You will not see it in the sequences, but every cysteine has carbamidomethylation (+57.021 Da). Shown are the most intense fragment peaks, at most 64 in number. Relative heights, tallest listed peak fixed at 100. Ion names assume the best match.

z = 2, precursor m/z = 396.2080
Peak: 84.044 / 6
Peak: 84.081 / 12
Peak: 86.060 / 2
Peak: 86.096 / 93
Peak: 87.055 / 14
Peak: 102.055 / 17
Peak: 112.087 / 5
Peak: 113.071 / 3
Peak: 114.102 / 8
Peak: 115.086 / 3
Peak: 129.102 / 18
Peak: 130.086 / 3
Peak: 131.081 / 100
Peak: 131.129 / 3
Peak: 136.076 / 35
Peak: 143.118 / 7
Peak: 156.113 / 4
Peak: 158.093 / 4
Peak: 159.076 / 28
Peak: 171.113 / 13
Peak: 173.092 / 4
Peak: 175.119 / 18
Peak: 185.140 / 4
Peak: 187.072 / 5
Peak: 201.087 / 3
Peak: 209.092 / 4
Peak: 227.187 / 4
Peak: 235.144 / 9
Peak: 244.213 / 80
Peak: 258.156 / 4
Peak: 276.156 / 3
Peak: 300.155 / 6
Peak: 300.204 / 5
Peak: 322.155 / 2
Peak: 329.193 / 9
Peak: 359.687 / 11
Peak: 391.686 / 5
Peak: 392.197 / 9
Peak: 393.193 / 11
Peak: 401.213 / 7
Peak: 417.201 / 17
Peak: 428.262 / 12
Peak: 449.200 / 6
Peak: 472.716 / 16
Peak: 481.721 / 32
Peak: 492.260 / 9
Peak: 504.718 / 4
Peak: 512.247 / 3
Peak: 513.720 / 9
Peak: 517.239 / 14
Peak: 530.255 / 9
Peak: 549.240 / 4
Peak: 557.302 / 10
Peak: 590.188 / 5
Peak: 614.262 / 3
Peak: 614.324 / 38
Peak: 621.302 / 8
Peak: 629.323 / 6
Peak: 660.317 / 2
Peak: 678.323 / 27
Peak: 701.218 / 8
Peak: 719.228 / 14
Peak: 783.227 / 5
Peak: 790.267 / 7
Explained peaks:
175.119  y(1) +R
322.155  y(2) +M[Oxidation]
393.193  y(3) +A
492.260  y(4) +V
621.302  y(5) +E
678.323  y(6) +G
171.113  b(2) +LG
300.155  b(3) +E
158.093  y(1)-NH3
258.156  y(2)-CH4SO
329.193  y(3)-CH4SO
428.262  y(4)-CH4SO
557.302  y(5)-CH4SO
614.324  y(6)-CH4SO
660.317  y(6)-H2O
143.118  a(2)
84.044  imm E-H2O
86.096  imm L/I
102.055  imm E
112.087  imm R-NH3
Peptide: LGEVAM[Oxidation]R (99%)
Modifications: oxidation on M6
Precursor mass error: +0.9 ppm
Cleavages seen: 6 of 6
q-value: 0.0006
From protein: Uncharacterized protein (EHI_048240, C4M4B5)
Protein's organism: Entamoeba histolytica

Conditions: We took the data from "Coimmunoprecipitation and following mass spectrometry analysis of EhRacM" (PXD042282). The sample analysed here came from Entamoeba histolytica HM-1:IMSS. Sample details: strain: HM-1:IMSS; material: trophozoites; genotype: empty vector (pEhEx-HA mock); treatment: DSP crosslinking; medium: BIS medium; extract: anti-HA co-immunoprecipitation eluate. Protease for the digest: trypsin. What were the spectra measured on? Orbitrap Fusion Lumos.